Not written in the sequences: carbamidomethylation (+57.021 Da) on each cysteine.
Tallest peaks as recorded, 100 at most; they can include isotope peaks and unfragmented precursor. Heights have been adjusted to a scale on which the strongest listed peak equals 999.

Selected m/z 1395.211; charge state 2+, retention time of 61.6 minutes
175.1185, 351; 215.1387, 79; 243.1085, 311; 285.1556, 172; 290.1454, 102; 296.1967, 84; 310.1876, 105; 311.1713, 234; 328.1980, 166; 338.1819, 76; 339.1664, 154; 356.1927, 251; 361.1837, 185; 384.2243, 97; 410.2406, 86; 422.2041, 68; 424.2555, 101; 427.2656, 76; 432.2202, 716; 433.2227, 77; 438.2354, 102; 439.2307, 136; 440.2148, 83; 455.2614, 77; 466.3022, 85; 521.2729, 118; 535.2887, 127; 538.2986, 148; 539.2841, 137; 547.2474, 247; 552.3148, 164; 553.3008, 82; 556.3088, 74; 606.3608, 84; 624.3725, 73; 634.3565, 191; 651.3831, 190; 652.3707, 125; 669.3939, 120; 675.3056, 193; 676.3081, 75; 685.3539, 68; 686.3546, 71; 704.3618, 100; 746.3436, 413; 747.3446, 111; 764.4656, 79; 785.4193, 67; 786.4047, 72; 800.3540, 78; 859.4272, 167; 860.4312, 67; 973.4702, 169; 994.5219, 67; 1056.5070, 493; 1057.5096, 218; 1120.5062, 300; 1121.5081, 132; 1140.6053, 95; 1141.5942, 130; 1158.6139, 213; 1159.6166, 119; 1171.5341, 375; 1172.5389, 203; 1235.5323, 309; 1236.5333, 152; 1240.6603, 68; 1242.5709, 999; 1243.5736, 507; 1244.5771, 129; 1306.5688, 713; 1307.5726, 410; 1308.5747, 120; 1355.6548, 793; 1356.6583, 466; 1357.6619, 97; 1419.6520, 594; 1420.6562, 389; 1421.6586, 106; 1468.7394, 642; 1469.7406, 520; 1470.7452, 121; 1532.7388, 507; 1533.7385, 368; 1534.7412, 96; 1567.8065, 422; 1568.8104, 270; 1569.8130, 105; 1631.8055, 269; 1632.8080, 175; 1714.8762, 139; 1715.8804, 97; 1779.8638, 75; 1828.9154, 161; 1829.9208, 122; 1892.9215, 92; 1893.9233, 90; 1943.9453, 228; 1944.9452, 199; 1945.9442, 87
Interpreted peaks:
ion	m/z
y1	175.1185
internal TL	215.1387
b3	243.1085
internal NGL	285.1556
y2	290.1454
a4	328.1980
b4-H2O	338.1819
b4-NH3	339.1664
b4	356.1927
y3	361.1837
internal NGLV	384.2243
a5	427.2656
y4	432.2202
y4 isotope	433.2227
b5-NH3	438.2354
b5	455.2614
b6-H2O	538.2986
b6-NH3	539.2841
y5	547.2474
b6	556.3088
b7-H2O	651.3831
b7-NH3	652.3707
b7	669.3939
y6	675.3056
y6 isotope	676.3081
y7	746.3436
y7 isotope	747.3446
b8-H2O	764.4656
y8	859.4272
y8 isotope	860.4312
y9	973.4702
b10-NH3	994.5219
y10-CH4SO	1056.5070
y10-CH4SO isotope	1057.5096
y10	1120.5062
y10 isotope	1121.5081
b11-H2O	1140.6053
b11-NH3	1141.5942
b11	1158.6139
b11 isotope	1159.6166
y11-CH4SO	1171.5341
y11-CH4SO isotope	1172.5389
y11	1235.5323
y11 isotope	1236.5333
b12-NH3	1240.6603
y12-CH4SO	1242.5709
y12-CH4SO isotope	1243.5736
y12-CH4SO 2nd isotope	1244.5771
y12	1306.5688
y12 isotope	1307.5726
y12 2nd isotope	1308.5747
y13-CH4SO	1355.6548
y13-CH4SO isotope	1356.6583
y13-CH4SO 2nd isotope	1357.6619
y13	1419.6520
y13 isotope	1420.6562
y13 2nd isotope	1421.6586
y14-CH4SO	1468.7394
y14-CH4SO isotope	1469.7406
y14-CH4SO 2nd isotope	1470.7452
y14	1532.7388
y14 isotope	1533.7385
y14 2nd isotope	1534.7412
y15-CH4SO	1567.8065
y15-CH4SO isotope	1568.8104
y15-CH4SO 2nd isotope	1569.8130
y15	1631.8055
y15 isotope	1632.8080
y16-CH4SO	1714.8762
y16-CH4SO isotope	1715.8804
y17-CH4SO	1828.9154
y17-CH4SO isotope	1829.9208
y17	1892.9215
y17 isotope	1893.9233
y18-CH4SO	1943.9453
y18-CH4SO isotope	1944.9452
y18-CH4SO 2nd isotope	1945.9442
Best match: ANGLVTLLDNFVIIADM[Oxidation]NLAQDAADR
How sure: confident, 98%
PTMs: oxidation on M17
Calculated monoisotopic mass: 2788.4065 Da
Intensity explained: 89%
Cleavages seen: 21 of 25
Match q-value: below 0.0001
From protein: Hypothetical lipoprotein (Fjoh_1698, A5FJ83)
Measured neutral mass: 2788.407 Da

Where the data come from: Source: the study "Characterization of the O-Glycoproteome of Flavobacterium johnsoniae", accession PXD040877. The origin of the sample is Flavobacterium johnsoniae UW101. Sample details: strain: UW101; extract: SDS-PAGE gel bands, trypsin digest. Digestion of the proteins employed trypsin. Instrument | Orbitrap Fusion Lumos.